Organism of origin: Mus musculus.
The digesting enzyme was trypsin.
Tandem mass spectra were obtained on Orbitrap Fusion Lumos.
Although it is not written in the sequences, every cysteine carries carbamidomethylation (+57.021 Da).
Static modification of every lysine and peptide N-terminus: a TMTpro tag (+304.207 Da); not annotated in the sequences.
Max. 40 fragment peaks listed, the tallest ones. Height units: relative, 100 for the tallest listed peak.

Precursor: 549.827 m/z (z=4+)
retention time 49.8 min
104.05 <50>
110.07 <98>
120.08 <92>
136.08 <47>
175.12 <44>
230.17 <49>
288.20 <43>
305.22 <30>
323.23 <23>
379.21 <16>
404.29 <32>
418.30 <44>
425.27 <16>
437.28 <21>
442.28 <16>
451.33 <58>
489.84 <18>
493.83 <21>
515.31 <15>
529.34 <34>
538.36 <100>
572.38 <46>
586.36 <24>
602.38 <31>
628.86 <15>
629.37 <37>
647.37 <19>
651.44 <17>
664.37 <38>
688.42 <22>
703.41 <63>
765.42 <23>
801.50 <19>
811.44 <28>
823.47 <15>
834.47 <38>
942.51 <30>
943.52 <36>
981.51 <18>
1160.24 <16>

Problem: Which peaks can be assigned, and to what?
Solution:
  175.12 y1+ +R
  425.27 y3+ +LH
  538.36 y4+ +L
  823.47 y7+ +GEV
  437.28 b5++
  493.83 b6++ +L
  529.34 b7++ +A
  586.36 b8++ +N
  110.07 imm(H)
  305.22 cleaved tag

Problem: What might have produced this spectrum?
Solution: RDLIALANTTGEVLLHR [firm]

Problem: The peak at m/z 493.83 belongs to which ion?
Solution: The signal at m/z 493.83 corresponds to b6++, namely the first 6 residues (RDLIAL), charge 2+.